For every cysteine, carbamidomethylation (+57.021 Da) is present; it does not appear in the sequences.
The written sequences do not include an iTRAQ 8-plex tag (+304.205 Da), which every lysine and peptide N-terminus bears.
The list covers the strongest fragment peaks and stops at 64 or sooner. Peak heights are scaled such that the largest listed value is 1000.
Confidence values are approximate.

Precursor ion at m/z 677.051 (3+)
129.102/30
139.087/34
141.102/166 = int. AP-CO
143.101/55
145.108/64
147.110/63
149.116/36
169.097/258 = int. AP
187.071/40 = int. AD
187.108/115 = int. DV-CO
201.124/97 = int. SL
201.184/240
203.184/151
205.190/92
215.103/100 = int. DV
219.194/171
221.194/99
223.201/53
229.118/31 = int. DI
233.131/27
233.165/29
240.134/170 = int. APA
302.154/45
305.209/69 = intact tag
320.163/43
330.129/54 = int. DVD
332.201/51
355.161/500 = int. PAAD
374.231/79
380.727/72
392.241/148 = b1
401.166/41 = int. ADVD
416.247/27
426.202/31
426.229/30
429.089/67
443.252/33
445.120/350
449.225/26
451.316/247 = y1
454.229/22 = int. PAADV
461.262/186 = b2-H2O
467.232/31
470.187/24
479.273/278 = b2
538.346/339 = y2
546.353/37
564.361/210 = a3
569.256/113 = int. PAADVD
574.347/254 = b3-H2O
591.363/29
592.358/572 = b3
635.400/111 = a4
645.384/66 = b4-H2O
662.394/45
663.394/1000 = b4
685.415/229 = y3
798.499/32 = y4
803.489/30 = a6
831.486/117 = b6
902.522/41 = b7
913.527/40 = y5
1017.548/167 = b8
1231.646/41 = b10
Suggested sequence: SSLAPAADVDIFSK - near certain, 99%
Calculated mass: 2028.1353 Da
Observed mass: 2028.131 Da
Residues the ladder does not order: P5-A6

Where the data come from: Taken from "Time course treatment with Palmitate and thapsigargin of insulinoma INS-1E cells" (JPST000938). Species sampled: Rattus rattus. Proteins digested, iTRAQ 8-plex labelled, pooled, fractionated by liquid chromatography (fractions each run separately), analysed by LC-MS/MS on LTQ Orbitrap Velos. Sample conditions: material: INS-1E insulinoma cells; strain: INS-1E. Protein cleavage by trypsin. MS instrument: LTQ Orbitrap Velos | fragmentation: HCD.